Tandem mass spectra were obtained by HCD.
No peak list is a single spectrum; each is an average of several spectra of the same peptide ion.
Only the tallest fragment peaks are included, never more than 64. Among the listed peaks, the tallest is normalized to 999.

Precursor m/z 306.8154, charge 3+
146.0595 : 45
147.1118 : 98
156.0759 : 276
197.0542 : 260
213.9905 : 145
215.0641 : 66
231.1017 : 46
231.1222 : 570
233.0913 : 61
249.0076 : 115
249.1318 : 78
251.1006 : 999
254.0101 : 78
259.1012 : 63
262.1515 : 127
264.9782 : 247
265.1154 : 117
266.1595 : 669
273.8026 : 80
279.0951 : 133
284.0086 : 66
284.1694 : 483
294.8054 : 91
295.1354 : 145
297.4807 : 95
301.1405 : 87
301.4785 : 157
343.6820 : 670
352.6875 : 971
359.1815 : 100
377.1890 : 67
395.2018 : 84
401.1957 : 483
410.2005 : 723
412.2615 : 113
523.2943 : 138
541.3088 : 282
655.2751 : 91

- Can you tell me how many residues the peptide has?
  The peptide has 7 residues.

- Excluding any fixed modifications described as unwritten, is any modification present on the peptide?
  Yes, the peptide carries formylation on A1.

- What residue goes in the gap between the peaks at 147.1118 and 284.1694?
  The observed gap, 137.0576, agrees with the residue mass of histidine (H), 137.0589.

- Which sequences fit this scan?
  A[Formyl]DYEKHK [very strong, 99%]

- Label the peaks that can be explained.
  y1 at 147.1118; b2-H2O at 197.0542; b2 at 215.0641; internal DY-CO at 251.1006; y4-H2O++ at 262.1515; y2-H2O at 266.1595; y6+++ at 273.8026; internal DY at 279.0951; y2 at 284.1694; prec-NH3+++ at 301.1405; y5-H2O++ at 343.6820; y5++ at 352.6875; internal EKH-H2O at 377.1890; internal EKH at 395.2018; y6-H2O++ at 401.1957; y6++ at 410.2005; y3 at 412.2615; y4-H2O at 523.2943; y4 at 541.3088